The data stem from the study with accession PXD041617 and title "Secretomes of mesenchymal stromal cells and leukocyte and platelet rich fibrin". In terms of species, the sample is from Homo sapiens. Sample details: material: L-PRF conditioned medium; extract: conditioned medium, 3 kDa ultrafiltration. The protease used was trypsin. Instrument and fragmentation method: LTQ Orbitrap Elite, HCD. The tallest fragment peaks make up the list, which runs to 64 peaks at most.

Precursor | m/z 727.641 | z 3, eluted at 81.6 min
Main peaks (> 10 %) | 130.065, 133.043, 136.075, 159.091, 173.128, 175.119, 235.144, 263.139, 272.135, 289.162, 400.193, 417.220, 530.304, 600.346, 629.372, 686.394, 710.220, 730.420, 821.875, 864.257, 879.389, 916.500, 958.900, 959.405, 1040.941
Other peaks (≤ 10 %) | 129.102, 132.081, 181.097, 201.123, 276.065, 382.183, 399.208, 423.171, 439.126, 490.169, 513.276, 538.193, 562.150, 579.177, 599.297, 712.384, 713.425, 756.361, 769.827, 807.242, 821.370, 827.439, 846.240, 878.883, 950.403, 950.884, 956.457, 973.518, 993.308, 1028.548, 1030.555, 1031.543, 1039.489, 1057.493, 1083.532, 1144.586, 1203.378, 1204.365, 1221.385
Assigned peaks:
  175.119 y1 +R
  289.162 y2 +N
  417.220 y3 +Q
  530.304 y4 +I
  629.372 y5 +V
  730.420 y6 +T
  916.500 y7 +W
  973.518 y8 +G
  1144.586 y10 +NG
  263.139 b2 +VY
  423.171 b3 +C[+57.0215]
  562.150 b4 +D[+23.9581]
  807.242 b6 +MN
  272.135 y2-NH3
  399.208 y3-H2O
  400.193 y3-NH3
  513.276 y4-NH3
  950.884 y16-H2O++
  235.144 a2
  173.128 internal TV-CO
  201.123 internal TV
  133.043 C(cam) immonium
  136.075 Y immonium
  159.091 W immonium
Top candidate: VYC[+57.0215]DMNTENGGWTVIQNR and an aluminium ion in place of three protons (+23.958 Da), position not fixed by the fragments [fairly high, 90%]
Protein match: Fibrinogen beta chain (FGB, P02675) | Location: 268-285 | Species: Homo sapiens